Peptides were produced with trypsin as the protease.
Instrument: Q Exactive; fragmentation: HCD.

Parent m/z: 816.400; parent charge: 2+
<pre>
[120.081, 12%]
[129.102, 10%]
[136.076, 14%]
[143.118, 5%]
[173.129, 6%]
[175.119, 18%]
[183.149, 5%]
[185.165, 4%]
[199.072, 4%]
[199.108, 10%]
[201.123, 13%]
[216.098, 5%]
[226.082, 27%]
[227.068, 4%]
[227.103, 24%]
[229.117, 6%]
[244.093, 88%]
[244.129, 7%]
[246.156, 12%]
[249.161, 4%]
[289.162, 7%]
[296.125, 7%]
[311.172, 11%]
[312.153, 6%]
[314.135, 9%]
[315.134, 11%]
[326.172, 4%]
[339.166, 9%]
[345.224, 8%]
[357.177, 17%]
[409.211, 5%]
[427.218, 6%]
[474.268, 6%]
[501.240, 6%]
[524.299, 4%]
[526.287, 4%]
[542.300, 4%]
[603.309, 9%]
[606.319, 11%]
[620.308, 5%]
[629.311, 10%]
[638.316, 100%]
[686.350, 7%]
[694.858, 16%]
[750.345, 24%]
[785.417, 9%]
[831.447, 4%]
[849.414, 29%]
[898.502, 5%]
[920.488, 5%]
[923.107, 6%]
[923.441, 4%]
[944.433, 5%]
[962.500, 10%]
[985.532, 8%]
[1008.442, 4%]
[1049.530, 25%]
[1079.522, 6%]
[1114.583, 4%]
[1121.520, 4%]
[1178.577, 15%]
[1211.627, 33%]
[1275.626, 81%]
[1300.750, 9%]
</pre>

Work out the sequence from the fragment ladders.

The precursor ion (m/z 816.400, charge 2+) has a neutral mass of 1630.785 Da.

y series (read from the C-terminus; start 19.018, water plus a proton):
y1 175.119: +156.101 = R
y2 246.156: +71.037 = A
y3 345.224: +99.068 = V
y4 474.268: +129.044 = E
y5 603.309: +129.041 = E
y6 750.345: +147.036 = M(+15.99)
y7 849.414: +99.069 = V
y8 962.500: +113.086 = L/I
y9 1049.530: +87.030 = S
y10 1178.577: +129.047 = E
y11 1275.626: +97.049 = P
Step from the last y ion to MH+: 356.17 = a gap, not read here

b series from the N-terminal end, starting value H+ (1.007):
b2 244.093: +243.086 = possibly D + Q, or E + N, or G + W
b3 357.177: +113.084 = L/I

Result: {243.086}LPESLVM[Oxidation]EEVAR, incomplete where a mass is shown. Leu and Ile weigh the same, so both are written L.

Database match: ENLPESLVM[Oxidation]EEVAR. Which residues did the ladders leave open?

243.086 = EN (calculated 243.086)
Its calculated mass is 1630.787 Da, and the precursor gives 1630.785.

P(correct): 0.99
Assignments:
173.129  internal SL-CO
175.119  y(1)
199.108  internal PE-CO
201.123  internal SL
216.098  a(2)
226.082  b(2)-H2O
227.068  b(2)-NH3
227.103  internal PE
229.117  internal EV
244.093  b(2)
246.156  y(2)
296.125  internal PES-H2O
314.135  internal PES
339.166  b(3)-H2O
345.224  y(3)
357.177  b(3)
427.218  internal LPES
474.268  y(4)
526.287  internal PESLV
603.309  y(5)
606.319  y(11)-CH4SO^2
629.311  y(11)-H2O^2
638.316  y(11)^2
686.350  y(12)-NH3^2
694.858  y(12)^2
750.345  y(6)
785.417  y(7)-CH4SO
849.414  y(7)
898.502  y(8)-CH4SO
962.500  y(8)
985.532  y(9)-CH4SO
1049.530  y(9)
1178.577  y(10)
1211.627  y(11)-CH4SO
1275.626  y(11)